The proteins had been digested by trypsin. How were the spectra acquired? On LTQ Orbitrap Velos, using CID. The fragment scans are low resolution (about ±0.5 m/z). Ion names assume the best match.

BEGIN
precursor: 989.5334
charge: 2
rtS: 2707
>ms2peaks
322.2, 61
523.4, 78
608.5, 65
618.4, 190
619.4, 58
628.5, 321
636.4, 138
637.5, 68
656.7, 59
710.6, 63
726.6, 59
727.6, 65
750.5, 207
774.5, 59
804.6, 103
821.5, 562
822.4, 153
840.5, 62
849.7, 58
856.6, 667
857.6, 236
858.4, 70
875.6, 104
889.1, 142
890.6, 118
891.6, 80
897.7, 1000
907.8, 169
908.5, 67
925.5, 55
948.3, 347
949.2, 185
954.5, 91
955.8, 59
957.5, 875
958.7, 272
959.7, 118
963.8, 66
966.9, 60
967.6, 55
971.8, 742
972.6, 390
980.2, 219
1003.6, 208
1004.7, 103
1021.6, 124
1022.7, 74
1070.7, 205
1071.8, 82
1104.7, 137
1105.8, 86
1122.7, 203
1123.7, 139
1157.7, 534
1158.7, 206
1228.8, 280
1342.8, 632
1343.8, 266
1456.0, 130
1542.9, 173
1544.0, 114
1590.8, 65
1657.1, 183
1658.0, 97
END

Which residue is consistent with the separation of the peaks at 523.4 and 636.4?
Between the peaks lies a gap of 113.0, matching leucine or isoleucine (L/I), for which the residue mass is 113.1.

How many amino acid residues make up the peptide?
19 residues in total.

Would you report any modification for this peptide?
No modification to report.

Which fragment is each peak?
856.6 (y8); 957.5 (y9 +T); 1070.7 (y10 +I); 1157.7 (y11 +S); 1228.8 (y12 +A); 1342.8 (y13 +N); 1456.0 (y14 +I); 1542.9 (y15 +S); 1657.1 (y16 +N); 897.7 (y17^2+ +H); 322.2 (b3 +AIH); 523.4 (b5 +NS); 636.4 (b6 +I); 750.5 (b7 +N); 821.5 (b8 +A); 908.5 (b9 +S); 1021.6 (b10 +I); 1122.7 (b11 +T); 1590.8 (b15); 618.4 (b6-H2O); 804.6 (b8-NH3); 890.6 (b9-H2O); 1003.6 (b10-H2O); 1104.7 (b11-H2O); 608.5 (a6); 637.5 (b6 isotope); 822.4 (b8 isotope); 857.6 (y8 isotope); 958.7 (y9 isotope); 1004.7 (b10-H2O isotope); 1022.7 (b10 isotope); 1071.8 (y10 isotope); 1105.8 (b11-H2O isotope); 1123.7 (b11 isotope); 1158.7 (y11 isotope); 1343.8 (y13 isotope); 1544.0 (y15 isotope); 1658.0 (y16 isotope)

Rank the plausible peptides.
AIHNSINASITPEELAAVK
Confidence: 99%

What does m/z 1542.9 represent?
m/z 1542.9 is labelled y15, which refers to the last 15 residues (SINASITPEELAAVK), charge 1+.

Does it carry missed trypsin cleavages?
None present.

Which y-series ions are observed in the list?
y8, y9, y10, y11, y12, y13, y14, y15, y16 and y17.